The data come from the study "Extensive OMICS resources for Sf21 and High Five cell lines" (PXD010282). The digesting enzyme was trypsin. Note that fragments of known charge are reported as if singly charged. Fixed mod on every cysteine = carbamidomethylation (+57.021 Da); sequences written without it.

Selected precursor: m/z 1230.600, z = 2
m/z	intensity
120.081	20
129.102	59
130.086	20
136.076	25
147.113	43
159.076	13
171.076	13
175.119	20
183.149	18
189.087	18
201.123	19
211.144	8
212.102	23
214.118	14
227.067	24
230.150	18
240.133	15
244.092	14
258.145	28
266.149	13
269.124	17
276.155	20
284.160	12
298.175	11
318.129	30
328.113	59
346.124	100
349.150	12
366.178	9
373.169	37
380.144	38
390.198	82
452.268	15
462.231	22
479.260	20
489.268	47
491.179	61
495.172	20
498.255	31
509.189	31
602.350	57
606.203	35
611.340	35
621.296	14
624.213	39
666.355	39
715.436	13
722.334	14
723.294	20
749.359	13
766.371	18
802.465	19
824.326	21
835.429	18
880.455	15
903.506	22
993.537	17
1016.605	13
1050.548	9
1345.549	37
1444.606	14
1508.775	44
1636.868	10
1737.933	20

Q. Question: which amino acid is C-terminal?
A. Lysine, K.

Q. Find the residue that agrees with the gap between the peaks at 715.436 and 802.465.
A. The step is 87.029; serine (S) has residue mass 87.032 and matches it.

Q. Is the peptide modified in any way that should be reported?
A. Yes, this peptide has acetylation on the N-terminus.

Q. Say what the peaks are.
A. [(147.113, "y1"), (276.155, "y2"), (390.198, "y3"), (489.268, "y4"), (602.350, "y5"), (715.436, "y6"), (802.465, "y7"), (903.506, "y8"), (1016.605, "y9"), (1508.775, "y13"), (1636.868, "y14"), (1737.933, "y15"), (346.124, "b3"), (509.189, "b4"), (624.213, "b5"), (723.294, "b6"), (824.326, "b7"), (1345.549, "b11"), (1444.606, "b12"), (129.102, "y1-H2O"), (130.086, "y1-NH3"), (258.145, "y2-H2O"), (373.169, "y3-NH3"), (227.067, "b2-H2O"), (328.113, "b3-H2O"), (491.179, "b4-H2O"), (606.203, "b5-H2O"), (318.129, "a3"), (171.076, "internal-TS-H2O"), (189.087, "internal-TS"), (201.123, "internal-VT"), (214.118, "internal-VN"), (230.150, "internal-TK"), (244.092, "internal-NE"), (380.144, "internal-DTY"), (495.172, "internal-DTYD"), (136.076, "immonium Y")]

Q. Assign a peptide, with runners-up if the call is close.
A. (ac)-SDTYDVTKYDDVLTSILVNEK (99%)